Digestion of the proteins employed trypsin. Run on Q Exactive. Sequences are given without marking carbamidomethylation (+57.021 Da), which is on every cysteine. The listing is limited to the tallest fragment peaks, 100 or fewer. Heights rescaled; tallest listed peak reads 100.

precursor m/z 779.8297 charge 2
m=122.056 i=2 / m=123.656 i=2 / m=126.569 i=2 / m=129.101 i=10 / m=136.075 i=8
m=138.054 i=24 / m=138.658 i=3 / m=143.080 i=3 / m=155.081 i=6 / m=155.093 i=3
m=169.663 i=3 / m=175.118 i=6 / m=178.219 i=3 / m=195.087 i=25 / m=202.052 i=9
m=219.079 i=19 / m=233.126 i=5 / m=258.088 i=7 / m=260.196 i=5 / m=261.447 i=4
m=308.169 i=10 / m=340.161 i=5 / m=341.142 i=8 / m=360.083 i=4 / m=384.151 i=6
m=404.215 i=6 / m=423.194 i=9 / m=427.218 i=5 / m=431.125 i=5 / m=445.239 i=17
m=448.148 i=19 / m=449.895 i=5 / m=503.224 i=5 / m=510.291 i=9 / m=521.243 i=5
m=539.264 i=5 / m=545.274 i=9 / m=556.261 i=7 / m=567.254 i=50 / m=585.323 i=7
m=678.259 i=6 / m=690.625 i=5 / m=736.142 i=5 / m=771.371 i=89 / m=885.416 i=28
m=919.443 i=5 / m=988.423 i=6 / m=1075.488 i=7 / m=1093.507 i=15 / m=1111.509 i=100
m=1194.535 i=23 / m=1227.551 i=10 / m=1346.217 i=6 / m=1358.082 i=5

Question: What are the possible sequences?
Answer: {"AM(ox)NDPENPENQQR": 0.99}

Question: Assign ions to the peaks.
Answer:
- y9, 1111.509
- y6, 771.371
- y7, 885.416
- b2, 219.079
- b4, 448.148
- y9-H2O, 1093.507
- y4, 545.274
- int PEN, 341.142
- y9++, 556.261
- y1, 175.118
- b4-CH4SO, 384.151
- b2-CH4SO, 155.081
- b4-NH3, 431.125

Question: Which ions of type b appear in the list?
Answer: b2 and b4.

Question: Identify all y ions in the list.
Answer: y1, y4, y6, y7 and y9.

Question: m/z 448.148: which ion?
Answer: Assignment for m/z 448.148: b4, i.e. the first 4 residues (AMND), charge 1+.

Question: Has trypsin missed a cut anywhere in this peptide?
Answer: None.